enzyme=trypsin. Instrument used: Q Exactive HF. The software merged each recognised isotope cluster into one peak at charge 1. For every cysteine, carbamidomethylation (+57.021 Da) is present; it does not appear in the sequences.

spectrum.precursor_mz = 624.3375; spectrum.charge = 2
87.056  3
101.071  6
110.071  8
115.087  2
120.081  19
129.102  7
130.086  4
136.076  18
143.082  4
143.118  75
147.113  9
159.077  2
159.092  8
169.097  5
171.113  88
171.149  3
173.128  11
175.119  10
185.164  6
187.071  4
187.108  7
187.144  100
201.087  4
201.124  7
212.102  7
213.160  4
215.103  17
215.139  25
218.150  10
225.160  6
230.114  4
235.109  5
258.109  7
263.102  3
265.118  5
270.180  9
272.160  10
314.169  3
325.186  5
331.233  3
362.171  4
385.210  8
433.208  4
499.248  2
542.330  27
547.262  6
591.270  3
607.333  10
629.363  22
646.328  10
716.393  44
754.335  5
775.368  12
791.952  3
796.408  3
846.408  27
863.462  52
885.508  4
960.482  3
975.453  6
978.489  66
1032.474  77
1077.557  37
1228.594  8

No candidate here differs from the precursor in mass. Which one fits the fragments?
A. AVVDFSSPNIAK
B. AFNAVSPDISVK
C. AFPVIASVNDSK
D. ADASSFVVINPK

Choice A, AVVDFSSPNIAK. b and y ions that find a matching peak: 12 for A, 1 for B, 1 for C and 3 for D.

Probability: 0.99
Peak assignments: 147.11 y1 | 218.15 y2 | 331.23 y3 | 542.33 y5 | 629.36 y6 | 716.39 y7 | 863.46 y8 | 978.49 y9 | 1077.56 y10 | 171.11 b2 | 270.18 b3 | 385.21 b4 | 129.10 y1-H2O | 130.09 y1-NH3 | 201.12 y2-NH3 | 960.48 y9-H2O | 143.12 a2 | 187.11 internal-VD-CO | 212.10 internal-PN | 215.10 internal-VD | 235.11 internal-FS | 263.10 internal-DF | 314.17 internal-VVD | 325.19 internal-PNI | 362.17 internal-VDF | 87.06 Imm-N | 120.08 Imm-F